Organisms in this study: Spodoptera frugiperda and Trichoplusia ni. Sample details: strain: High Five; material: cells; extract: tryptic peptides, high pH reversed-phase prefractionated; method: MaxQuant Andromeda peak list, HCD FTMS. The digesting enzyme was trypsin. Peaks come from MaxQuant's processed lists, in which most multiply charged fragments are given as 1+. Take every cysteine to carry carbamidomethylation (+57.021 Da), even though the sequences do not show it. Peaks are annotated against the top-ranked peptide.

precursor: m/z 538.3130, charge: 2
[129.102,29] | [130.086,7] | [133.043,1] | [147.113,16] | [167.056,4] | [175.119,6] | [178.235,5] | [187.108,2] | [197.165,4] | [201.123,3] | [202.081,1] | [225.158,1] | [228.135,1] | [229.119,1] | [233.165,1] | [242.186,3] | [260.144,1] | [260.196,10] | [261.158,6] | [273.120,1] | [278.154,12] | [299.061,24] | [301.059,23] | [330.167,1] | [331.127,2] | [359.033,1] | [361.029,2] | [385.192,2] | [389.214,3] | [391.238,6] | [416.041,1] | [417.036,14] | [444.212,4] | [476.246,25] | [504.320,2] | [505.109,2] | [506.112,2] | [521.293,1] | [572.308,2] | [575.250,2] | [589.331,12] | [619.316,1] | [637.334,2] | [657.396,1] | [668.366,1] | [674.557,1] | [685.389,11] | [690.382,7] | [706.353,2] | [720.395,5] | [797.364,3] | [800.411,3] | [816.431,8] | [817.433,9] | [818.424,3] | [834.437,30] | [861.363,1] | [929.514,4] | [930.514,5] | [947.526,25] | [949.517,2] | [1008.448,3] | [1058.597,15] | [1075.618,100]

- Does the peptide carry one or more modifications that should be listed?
  None to report.

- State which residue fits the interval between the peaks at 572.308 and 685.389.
  Gap 113.081: leucine or isoleucine (L/I), residue mass 113.084.

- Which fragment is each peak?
  y1 +K (147.11), y2 +L (260.20), y3 +M (391.24), y4 +I (504.32), y6 +SE (720.40), y7 +N (834.44), y8 +L (947.53), b2 +KL (242.19), b5 +NSE (572.31), b6 +I (685.39), b7 +M (816.43), b8 +L (929.51), y1-H2O (129.10), y1-NH3 (130.09), b2-NH3 (225.16), b6-NH3 (668.37), a6 (657.40), precursor (1075.62), SEI internal (330.17), NSE internal (331.13), LNSE internal (444.21), b7 iso1 (817.43)

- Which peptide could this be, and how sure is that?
  KLNSEIMLK
Confidence: 99%

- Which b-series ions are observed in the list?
  b2, b5, b6, b7 and b8.

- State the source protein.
  Rho-associated protein kinase let-502 (LOC118273703, A0A9R0DTQ2, Spodoptera frugiperda), residues 983 to 991; number of other genes with the same peptide: 1.

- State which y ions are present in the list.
  y1, y2, y3, y4, y6, y7 and y8.

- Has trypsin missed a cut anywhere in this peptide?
  The number of missed sites is 1: after K1.